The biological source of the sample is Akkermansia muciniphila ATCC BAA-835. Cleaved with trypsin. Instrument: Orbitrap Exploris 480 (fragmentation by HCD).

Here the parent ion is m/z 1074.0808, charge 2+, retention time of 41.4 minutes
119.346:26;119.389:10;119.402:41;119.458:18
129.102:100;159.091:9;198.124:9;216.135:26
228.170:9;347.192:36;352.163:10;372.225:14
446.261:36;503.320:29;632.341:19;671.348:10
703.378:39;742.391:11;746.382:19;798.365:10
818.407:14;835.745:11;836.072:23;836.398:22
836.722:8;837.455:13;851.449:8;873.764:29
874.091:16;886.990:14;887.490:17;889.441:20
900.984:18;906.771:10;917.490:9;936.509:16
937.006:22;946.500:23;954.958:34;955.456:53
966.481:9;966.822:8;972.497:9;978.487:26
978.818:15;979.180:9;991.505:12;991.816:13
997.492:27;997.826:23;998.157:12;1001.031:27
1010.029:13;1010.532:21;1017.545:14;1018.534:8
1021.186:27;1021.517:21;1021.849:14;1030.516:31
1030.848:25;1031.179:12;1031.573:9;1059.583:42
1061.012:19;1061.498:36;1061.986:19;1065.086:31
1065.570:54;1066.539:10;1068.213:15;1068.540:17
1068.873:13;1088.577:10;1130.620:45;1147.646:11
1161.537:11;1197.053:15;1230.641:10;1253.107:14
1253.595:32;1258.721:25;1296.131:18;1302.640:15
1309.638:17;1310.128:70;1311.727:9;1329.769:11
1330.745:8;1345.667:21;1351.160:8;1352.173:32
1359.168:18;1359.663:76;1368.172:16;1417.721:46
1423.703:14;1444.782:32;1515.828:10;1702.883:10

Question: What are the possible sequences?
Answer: LAERFESLLAKADAWVAEK 99%

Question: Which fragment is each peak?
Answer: y3 = 347.192 | y4 = 446.261 | y5 = 632.341 | y6 = 703.378 | y7 = 818.407 | y8 = 889.441 | y9 = 1017.545 | y10 = 1088.577 | y16^2 = 917.490 | b6 = 746.382 | b8 = 946.500 | b9 = 1059.583 | b10 = 1130.620 | b11 = 1258.721 | b12 = 1329.769 | b13 = 1444.782 | b14 = 1515.828 | b15^2 = 851.449 | b16^2 = 900.984 | b17^2 = 936.509 | b18^2 = 1001.031 | y1-H2O = 129.102 | b12-H2O = 1311.727 | parent-H2O^2 = 1065.086 | parent-NH3^2 = 1065.570 | imm. W = 159.091 | b17^2 iso1 = 937.006

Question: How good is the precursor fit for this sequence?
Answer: That is an error of +2.2 ppm, since the calculated m/z is 1074.0784.